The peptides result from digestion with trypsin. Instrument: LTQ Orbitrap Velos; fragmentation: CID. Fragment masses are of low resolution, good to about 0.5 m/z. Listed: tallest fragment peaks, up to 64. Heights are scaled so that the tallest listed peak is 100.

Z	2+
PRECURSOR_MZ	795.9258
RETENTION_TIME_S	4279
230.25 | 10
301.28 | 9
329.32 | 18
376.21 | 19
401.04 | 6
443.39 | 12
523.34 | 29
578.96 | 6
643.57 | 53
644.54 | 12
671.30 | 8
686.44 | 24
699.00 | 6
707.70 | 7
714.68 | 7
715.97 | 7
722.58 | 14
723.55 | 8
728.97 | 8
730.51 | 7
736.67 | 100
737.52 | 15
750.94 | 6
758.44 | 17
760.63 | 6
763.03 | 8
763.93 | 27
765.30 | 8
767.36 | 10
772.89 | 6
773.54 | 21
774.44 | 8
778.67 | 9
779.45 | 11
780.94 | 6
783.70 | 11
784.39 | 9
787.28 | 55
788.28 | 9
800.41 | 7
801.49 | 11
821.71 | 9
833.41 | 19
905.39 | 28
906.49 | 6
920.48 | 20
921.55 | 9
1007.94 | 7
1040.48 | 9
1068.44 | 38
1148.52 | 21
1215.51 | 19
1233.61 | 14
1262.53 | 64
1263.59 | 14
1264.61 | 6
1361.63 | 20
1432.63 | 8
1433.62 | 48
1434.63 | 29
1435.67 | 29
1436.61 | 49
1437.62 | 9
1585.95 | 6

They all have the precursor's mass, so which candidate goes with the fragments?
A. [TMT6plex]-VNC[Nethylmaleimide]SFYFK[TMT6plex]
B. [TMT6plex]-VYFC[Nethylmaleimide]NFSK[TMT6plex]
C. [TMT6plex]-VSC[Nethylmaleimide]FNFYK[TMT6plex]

A, sequence [TMT6plex]-VNC[Nethylmaleimide]SFYFK[TMT6plex].

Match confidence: 0.99
Annotated peaks:
m/z 301.28: a1
m/z 329.32: b1
m/z 376.21: y1
m/z 443.39: b2
m/z 523.34: y2
m/z 671.30: b3
m/z 686.44: y3
m/z 758.44: b4
m/z 787.28: precursor-H2O(2+)
m/z 833.41: y4
m/z 905.39: b5
m/z 906.49: b5 M+1
m/z 920.48: y5
m/z 921.55: y5 M+1
m/z 1040.48: a6
m/z 1068.44: b6
m/z 1148.52: y6
m/z 1215.51: b7
m/z 1262.53: y7
m/z 1263.59: y7 M+1